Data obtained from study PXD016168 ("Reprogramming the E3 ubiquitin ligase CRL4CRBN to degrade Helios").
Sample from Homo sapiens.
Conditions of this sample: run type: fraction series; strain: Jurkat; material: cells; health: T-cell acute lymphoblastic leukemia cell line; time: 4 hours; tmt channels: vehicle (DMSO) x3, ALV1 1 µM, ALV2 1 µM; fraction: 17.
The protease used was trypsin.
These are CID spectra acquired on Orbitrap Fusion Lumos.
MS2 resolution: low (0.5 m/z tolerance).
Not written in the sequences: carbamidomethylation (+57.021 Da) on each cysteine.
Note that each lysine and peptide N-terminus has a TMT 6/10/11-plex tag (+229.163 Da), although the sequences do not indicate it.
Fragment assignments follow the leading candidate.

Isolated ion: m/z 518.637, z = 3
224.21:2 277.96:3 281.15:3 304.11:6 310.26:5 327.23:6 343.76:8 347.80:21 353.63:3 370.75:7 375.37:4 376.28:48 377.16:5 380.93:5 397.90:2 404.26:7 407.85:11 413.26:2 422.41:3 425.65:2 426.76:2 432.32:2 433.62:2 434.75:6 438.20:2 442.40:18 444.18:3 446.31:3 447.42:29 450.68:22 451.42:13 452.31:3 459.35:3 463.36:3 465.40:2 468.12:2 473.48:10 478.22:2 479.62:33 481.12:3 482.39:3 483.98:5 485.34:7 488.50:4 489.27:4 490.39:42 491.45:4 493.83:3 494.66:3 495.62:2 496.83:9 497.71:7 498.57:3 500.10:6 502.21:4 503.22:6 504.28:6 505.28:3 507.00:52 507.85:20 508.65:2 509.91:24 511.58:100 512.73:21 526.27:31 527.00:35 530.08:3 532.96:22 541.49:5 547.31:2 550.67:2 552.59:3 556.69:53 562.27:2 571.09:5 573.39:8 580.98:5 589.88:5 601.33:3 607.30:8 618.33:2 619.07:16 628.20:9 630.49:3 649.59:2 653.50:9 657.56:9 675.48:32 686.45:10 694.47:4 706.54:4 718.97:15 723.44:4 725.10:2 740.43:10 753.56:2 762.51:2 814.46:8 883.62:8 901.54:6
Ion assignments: 376.28 y1 +K | 490.39 y2 +N | 653.50 y3 +Y | 740.43 y4 +S | 573.39 b3 +ETL | 686.45 b4 +L | 814.46 b5 +Q | 407.85 b5++ | 901.54 b6 +S | 451.42 b6++ | 532.96 b7++ +Y | 432.32 a2 | 442.40 b6-H2O++ or b2-H2O | 377.16 y1 isotope
Sequences that fit:
- ETLLQSYNK	99%
Mods: only the fixed ones
Elemental formula: C64[13C]8H118N14[15N]2O21
Monoisotopic mass: 1552.8867 Da
Backbone bonds with an ion: 6 of 8
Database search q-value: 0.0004
From protein: Mediator of RNA polymerase II transcription subunit 22 (MED22, Q15528)
Residues: 12-20
Taxon: Homo sapiens
Precursor neutral mass: 1552.889 Da